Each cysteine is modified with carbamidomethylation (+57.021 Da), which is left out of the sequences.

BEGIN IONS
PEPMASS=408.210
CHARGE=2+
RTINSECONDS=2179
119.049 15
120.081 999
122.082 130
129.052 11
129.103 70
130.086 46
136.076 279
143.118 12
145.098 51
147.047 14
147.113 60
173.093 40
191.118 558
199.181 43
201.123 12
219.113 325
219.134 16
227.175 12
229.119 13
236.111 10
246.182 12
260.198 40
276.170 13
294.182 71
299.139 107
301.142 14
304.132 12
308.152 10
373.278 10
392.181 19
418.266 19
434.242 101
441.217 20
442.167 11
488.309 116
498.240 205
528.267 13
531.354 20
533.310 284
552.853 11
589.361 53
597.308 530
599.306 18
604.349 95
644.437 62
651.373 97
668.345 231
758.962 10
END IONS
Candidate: FAVGM(ox)FK - confident, 99%
PTMs: oxidation on M5 | Molecular formula: C39H58N8O9S | Monoisotopic mass: 814.4047 Da | Share of listed intensity explained: 74% | From protein: Very long-chain specific acyl-CoA dehydrogenase, mitochondrial (ACADVL, P49748) | Location: 73-79 | Neutral mass: 814.405 Da | Residues the ladder does not order: none
Assignments: 120.081 immonium F | 129.103 y1-H2O | 130.086 y1-NH3 | 147.113 y1 | 191.118 a2 | 219.113 b2 | 276.170 y2-H2O | 294.182 y2 | 304.132 internal-VGM(ox) | 434.242 y4-CH4SO | 441.217 y3 | 498.240 y4 | 533.310 y5-CH4SO | 597.308 y5 | 604.349 y6-CH4SO | 668.345 y6

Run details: Species: Homo sapiens. These are HCD spectra.